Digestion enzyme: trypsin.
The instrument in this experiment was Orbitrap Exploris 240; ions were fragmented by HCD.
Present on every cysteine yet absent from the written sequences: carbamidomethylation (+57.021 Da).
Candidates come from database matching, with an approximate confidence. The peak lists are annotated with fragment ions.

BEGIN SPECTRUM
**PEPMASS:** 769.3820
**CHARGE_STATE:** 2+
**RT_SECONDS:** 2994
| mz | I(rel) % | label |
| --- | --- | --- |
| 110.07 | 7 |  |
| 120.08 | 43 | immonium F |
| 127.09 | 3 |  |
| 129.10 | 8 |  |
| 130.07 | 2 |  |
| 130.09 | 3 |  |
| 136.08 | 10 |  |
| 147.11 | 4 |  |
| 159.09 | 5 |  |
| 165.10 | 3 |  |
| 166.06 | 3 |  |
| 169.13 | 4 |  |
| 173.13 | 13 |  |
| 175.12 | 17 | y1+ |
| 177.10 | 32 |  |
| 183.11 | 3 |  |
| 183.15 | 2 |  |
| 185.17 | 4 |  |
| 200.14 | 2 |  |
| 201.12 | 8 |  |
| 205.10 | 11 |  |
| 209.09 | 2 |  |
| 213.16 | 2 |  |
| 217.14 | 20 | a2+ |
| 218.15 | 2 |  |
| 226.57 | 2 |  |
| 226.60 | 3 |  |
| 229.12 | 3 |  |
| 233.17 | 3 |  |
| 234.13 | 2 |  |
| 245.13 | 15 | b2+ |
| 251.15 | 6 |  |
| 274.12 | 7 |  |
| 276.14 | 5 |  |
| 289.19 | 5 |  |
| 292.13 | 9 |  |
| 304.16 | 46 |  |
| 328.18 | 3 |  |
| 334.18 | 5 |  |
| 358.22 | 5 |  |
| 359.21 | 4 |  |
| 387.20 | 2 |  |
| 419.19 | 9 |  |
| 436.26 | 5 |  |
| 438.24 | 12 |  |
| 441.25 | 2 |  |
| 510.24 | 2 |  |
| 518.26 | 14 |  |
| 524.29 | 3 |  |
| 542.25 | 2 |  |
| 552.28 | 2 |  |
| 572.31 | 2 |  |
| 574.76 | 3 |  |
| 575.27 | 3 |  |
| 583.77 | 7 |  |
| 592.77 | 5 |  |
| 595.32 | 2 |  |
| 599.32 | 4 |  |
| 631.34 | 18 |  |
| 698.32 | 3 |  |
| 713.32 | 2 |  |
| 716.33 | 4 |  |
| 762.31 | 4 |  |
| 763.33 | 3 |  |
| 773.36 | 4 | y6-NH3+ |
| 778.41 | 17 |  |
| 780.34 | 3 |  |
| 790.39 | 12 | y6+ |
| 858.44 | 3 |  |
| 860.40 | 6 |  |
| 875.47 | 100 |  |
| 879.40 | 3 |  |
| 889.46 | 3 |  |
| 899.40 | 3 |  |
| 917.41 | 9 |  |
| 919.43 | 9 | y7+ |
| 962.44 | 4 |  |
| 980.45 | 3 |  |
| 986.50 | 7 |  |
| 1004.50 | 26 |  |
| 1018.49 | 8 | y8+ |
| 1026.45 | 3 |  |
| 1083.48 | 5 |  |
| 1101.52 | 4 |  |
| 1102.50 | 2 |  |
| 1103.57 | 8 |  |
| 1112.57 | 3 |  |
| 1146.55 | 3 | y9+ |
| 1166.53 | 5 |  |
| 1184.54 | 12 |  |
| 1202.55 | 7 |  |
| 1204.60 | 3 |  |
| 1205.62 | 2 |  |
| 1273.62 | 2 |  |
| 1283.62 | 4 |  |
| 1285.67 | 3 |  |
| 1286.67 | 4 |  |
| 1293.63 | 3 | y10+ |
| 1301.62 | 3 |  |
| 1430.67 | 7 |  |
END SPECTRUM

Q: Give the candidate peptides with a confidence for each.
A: LMFQVEPNQEFR (confident)